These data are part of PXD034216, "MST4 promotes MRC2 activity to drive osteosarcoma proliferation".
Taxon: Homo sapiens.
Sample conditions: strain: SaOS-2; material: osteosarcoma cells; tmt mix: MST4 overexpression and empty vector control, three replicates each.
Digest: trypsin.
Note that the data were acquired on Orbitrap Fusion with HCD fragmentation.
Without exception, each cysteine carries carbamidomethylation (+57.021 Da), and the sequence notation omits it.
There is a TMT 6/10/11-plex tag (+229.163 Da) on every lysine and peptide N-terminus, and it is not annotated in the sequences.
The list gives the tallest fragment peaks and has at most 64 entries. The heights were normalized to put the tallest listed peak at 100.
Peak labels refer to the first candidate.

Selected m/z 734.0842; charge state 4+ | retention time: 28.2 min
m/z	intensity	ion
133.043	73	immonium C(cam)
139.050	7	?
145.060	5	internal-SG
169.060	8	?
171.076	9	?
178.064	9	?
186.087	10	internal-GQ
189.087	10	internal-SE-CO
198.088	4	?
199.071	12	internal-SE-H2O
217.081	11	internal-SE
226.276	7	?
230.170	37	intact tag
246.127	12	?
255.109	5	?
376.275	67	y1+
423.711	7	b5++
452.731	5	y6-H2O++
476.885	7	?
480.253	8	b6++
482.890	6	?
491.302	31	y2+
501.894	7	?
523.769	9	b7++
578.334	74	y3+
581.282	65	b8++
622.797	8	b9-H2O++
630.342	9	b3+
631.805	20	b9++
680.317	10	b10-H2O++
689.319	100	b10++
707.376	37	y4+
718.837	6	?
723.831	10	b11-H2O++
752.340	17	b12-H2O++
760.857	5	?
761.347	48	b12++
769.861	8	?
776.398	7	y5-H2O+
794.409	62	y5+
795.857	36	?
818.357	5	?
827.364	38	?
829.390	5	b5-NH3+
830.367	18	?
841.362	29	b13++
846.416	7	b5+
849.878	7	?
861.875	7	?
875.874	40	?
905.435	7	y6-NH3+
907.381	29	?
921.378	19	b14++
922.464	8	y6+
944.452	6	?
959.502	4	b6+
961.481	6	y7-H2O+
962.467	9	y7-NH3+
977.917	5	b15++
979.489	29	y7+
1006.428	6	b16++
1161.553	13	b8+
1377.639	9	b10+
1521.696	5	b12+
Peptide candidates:
1. ERDSELSDTDSGCCLGQSESDK, probability 99%
Formula: C109[13C]8H191N31[15N]2O50S2 | Monoisotopic mass: 2932.3068 Da | Mass error: +0.3 ppm | Organism: Homo sapiens